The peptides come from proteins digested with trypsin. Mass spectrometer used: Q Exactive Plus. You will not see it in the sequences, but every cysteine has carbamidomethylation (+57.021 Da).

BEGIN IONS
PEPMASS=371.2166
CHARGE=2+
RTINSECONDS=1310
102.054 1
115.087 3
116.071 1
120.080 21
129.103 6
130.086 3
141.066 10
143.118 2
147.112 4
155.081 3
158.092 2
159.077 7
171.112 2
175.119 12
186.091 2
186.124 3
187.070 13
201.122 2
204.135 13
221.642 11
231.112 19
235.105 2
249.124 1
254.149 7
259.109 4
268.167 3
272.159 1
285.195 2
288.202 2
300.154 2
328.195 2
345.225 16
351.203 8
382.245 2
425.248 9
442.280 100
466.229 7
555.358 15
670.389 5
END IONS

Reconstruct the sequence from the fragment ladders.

Precursor m/z 371.2166, charge 2+, neutral mass 740.419 Da.

y-ion ladder, read starting at the C-terminus, from H2O plus a proton (19.018):
y1 175.119: +156.101 = R
y2 288.202: +113.083 = L/I
y3 345.225: +57.023 = G
y4 442.280: +97.055 = P
y5 555.358: +113.078 = L/I
y6 670.389: +115.031 = D
What remains between the final y ion and the whole peptide (MH+)? 71.04 = A

Here is the b series, read from the N-terminus and starting from a proton (1.007):
b ion 187.070: +186.063 = a gap that fits W, or A + D, or E + G (order open)
b ion 300.154: +113.084 = L/I

The matching peptide is ADLPGLR; 740.418 Da is its calculated mass. The steps do not tell L from I, so the letters chosen there are not shown by the ladders.

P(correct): 0.99
Peaks accounted for:
442.280  y4
345.225  y3
555.358  y5
187.070  b2
175.119  y1
221.642  y4^2
425.248  y4-NH3
159.077  a2
670.389  y6
268.167  int LPG
155.081  int PG
158.092  y1-NH3
328.195  y3-NH3
143.118  int GL-CO
288.202  y2
171.112  int GL
300.154  b3
272.159  a3